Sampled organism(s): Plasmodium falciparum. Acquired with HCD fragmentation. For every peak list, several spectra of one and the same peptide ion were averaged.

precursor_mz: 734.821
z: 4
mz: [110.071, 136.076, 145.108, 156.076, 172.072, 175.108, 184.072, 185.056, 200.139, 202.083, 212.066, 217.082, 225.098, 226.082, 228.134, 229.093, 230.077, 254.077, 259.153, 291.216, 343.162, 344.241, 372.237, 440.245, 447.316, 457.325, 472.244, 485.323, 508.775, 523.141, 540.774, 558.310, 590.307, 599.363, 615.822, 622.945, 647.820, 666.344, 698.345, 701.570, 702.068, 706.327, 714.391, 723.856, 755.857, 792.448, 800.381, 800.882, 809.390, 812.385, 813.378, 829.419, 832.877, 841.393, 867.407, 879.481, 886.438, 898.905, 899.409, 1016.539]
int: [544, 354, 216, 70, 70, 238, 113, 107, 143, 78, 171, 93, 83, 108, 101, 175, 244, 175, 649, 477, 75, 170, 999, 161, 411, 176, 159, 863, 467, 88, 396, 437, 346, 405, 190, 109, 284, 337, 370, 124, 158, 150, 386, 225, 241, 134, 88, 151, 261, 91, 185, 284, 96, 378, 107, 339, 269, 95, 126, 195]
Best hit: [+144.1021]-NILNDDGSS[+79.9663]DGNDTDVHSM[+15.9949]FDRK[+144.1021] (weak, 50%) / [+144.1021]-NILNDDGS[+79.9663]SDGNDTDVHSM[+15.9949]FDRK[+144.1021] (weak, 50%)
Same sequence; the site is what is uncertain.
Ions assigned for the first candidate:
372.237  b2
485.323  b3
259.153  b1
110.071  imm(H)
291.216  y1
508.775  y7-64^2+
558.310  y8-64^2+
447.316  y2
599.363  b4
540.774  y7^2+
714.391  b5
841.393  y13^2+
698.345  y10^2+
590.307  y8^2+
879.481  y6-64
666.344  y10-64^2+
829.419  b6
647.820  y9^2+
886.438  b7
809.390  y13-64^2+
230.077  int(ND)
755.857  y11^2+
723.856  y11-64^2+
145.108  tag ion
1016.539  y7-64
615.822  y9-64^2+
457.325  a3
344.241  a2
440.245  y6-64^2+
472.244  y6^2+
200.139  int(LN-28)
792.448  y5-64
899.409  y14^2+ M+1
228.134  int(LN)
832.877  y13-17^2+
898.905  y14^2+
217.082  int(DT)
812.385  b6-17
225.098  int(HS)
202.083  int(ND-28)
343.162  int(LND)
172.072  int(GN)